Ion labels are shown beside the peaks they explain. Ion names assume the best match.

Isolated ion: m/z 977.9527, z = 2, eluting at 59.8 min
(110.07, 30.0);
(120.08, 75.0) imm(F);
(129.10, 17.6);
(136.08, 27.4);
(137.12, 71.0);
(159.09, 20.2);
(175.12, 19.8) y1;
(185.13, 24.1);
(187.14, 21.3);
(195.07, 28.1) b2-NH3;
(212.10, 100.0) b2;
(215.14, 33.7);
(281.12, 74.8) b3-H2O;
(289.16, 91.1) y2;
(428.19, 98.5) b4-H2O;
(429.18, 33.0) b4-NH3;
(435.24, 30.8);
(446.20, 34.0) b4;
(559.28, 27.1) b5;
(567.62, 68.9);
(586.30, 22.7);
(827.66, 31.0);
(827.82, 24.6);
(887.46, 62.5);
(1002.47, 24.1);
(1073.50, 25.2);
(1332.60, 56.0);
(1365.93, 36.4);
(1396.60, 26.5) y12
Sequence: NPSFIC[Carbamidomethyl]VATVTDM[Oxidation]VDNR (0.90)
PTMs: carbamidomethylation on C6 and oxidation on M13
Precursor error: -0.8 ppm
Intensity explained: 49%
Bond coverage: 5 of 16
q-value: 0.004
Protein's organism: Homo sapiens

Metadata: Species: Homo sapiens. SILAC-labelled 293T nuclear extract; pull-down with biotinylated H2A or H2AK119ub1 mononucleosomes on streptavidin beads; light and heavy eluates combined, in-gel digested; nano-LC-MS/MS on Easy nLC 1000 with Q Exactive. Sample details: strain: HEK293T; material: nuclear extract pull-down; extract: mononucleosome pull-down, in-gel digest; bait: H2AK119ub1 mononucleosome and unmodified H2A mononucleosome mixed. Cleaved with trypsin. Instrument used: Q Exactive. Fragmentation used: HCD.